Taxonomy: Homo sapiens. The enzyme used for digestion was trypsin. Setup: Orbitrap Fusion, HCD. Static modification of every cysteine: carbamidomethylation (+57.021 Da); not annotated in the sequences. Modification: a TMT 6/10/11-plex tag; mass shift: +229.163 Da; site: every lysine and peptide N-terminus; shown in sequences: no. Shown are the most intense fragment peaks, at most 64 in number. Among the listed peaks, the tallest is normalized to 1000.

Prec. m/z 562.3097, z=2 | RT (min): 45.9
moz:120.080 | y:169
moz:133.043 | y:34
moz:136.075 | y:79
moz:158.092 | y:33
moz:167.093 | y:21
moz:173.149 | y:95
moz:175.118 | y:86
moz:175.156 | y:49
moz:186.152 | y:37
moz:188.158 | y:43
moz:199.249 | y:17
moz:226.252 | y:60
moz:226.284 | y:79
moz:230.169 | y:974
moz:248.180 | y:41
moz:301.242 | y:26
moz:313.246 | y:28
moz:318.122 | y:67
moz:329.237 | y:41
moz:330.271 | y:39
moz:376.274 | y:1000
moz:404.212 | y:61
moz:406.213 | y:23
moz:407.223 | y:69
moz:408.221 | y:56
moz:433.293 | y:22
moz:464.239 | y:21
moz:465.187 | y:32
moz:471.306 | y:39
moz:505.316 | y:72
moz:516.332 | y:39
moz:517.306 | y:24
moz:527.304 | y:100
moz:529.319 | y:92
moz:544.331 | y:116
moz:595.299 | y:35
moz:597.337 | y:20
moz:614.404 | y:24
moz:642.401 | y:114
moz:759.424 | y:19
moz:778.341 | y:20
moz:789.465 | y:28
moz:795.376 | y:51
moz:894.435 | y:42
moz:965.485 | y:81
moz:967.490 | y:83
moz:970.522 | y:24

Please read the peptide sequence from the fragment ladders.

The precursor ion (m/z 562.3097, charge 2+) has a neutral mass of 1122.605 Da.

y ladder as read from the C-terminus, with water plus a proton (19.018) as the base:
y1 175.118: +156.100 = R
y ion 595.299: +420.181 = an open gap
y ion 795.376: +200.077 = possibly A + E
From the last y ion to the whole peptide (MH+): 328.24 = V with the terminal +229.16

b fragments, read from the N-terminus, starting with one proton (1.007):
b1 329.237: +328.230 = V with the terminal +229.16
b3 529.319: +200.082 = possibly A + E
b4 642.401: +113.082 = L/I
b5 789.465: +147.064 = F
Last b ion to whole peptide (MH+, less water): 316.14 = possibly C(+57.02) + R

From b 789.465, y 175.118 and the neutral mass: 160.04 = C(+57.02)

What the steps support is V<gap 200.082>LFCR; they leave the rest open. Read L as L or I.

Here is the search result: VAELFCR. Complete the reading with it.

200.082: AE, 200.080 by calculation
Whole peptide: calculated 1122.606 Da, measured 1122.605.

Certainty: high, 98%
Matched peaks: 120.080 Imm-F; 133.043 Imm-C(cam); 158.092 y1-17; 175.118 y1; 230.169 intact tag; 301.242 a1; 318.122 y2-17; 329.237 b1; 465.187 y3-17; 529.319 b3; 595.299 y4; 614.404 a4; 642.401 b4; 789.465 b5; 795.376 y6